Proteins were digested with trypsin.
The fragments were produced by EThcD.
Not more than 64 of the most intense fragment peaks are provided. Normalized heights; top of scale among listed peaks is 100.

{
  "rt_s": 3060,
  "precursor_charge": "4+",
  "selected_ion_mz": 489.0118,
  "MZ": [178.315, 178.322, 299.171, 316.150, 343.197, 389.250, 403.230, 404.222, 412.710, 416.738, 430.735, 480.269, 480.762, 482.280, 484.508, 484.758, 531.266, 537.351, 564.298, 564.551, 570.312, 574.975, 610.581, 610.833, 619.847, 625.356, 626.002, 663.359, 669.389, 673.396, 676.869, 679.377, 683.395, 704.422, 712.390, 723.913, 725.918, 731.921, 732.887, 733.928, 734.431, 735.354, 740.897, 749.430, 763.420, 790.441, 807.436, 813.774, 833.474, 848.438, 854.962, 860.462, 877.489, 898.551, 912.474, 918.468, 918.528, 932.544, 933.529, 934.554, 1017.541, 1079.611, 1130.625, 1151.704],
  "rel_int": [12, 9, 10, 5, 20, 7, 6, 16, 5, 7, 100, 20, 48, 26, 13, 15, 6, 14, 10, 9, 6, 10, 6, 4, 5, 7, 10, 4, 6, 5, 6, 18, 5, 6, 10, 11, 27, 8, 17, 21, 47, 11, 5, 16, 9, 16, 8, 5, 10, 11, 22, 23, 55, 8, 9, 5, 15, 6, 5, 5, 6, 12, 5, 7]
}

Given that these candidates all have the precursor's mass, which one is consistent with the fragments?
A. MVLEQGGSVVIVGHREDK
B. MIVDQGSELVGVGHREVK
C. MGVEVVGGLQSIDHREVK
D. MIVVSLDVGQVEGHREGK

Option A. The b, y, c and z ions that match come to 15 for A, 3 for B, 1 for C and 4 for D.

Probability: 99%
Assignments: 412.710 z7^2, 484.508 precursor-18^4, 484.758 precursor-17^4, 531.266 z4, 570.312 c16^3, 574.975 y16^3, 619.847 y11^2, 676.869 y13^2, 712.390 c14^2, 732.887 z14^2, 740.897 y14^2, 790.441 c15^2, 854.962 c16^2, 912.474 c17^2, 918.468 c9, 1017.541 c10, 1130.625 c11